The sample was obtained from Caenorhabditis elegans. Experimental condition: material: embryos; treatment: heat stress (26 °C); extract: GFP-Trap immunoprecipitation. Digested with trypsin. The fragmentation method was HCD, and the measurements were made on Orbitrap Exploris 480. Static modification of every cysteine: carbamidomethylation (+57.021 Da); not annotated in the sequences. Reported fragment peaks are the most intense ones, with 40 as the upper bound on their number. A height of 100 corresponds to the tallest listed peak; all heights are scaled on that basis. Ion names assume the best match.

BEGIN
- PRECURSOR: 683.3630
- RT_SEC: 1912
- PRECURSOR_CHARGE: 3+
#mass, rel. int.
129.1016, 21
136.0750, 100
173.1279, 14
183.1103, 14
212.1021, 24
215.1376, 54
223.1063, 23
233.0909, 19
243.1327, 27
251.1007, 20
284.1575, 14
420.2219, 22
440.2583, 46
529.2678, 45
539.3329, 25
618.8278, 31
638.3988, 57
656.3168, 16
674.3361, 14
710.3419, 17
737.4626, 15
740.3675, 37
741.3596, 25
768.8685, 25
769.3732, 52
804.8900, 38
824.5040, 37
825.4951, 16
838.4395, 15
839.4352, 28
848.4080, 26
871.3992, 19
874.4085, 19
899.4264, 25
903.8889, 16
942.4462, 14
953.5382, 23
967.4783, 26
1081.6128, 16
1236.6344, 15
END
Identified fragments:
440.2583,y4
539.3329,y5
638.3988,y6
737.4626,y7
824.5040,y8
953.5382,y9
1081.6128,y10
529.2678,b5
740.3675,b7
839.4352,b8
420.2219,b8^2+
967.4783,b9
656.3168,b12^2+
Leading candidate: SRDVAPNVQQESVVVPAPR (confidence 90%)
PTMs: none; Mass error: -6.8 ppm; Matched intensity: 36%; Bonds covered: 10 of 18; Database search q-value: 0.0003; Protein: RNA interference defective protein 10 (rde-10, Q9N3S2); Position in protein: 535-553; Organism: Caenorhabditis elegans; Observed mass: 2047.067 Da